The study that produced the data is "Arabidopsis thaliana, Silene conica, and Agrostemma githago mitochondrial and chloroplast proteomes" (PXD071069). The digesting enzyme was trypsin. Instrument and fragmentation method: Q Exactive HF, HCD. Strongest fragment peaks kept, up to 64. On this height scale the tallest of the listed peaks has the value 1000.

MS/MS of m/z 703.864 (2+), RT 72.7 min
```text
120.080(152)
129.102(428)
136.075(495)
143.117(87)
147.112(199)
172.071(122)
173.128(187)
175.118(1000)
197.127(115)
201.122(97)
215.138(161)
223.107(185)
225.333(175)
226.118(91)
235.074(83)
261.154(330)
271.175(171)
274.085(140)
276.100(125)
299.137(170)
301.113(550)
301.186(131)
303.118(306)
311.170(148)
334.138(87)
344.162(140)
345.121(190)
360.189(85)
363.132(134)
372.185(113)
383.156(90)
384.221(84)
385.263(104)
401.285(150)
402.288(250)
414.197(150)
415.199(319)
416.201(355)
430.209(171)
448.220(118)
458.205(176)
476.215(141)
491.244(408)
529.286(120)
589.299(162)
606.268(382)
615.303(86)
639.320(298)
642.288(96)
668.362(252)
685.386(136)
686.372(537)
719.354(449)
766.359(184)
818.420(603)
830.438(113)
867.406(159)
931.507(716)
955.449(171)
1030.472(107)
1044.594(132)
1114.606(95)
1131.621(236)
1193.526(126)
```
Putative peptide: AGM[Oxidation]SLLVIDTENK - 99%
Mods: oxidation on M3
Molecular formula: C59H103N15O22S
Theoretical neutral mass: 1405.7123 Da
Intensity explained: 36%
Bonds covered: 9 of 12
Measured neutral mass: 1405.713 Da
Order not fixed by the main ion series: A1-M3, T10-E11
Identified fragments: 129.102 is y1-H2O, 147.112 is y1, 261.154 is y2, 276.100 is b3, 345.121 is b4-H2O, 363.132 is b4, 372.185 is y3-H2O, 448.220 is a5, 458.205 is b5-H2O, 476.215 is b5, 491.244 is y4, 589.299 is b6, 606.268 is y5, 719.354 is y6, 818.420 is y7, 931.507 is y8, 1044.594 is y9, 1131.621 is y10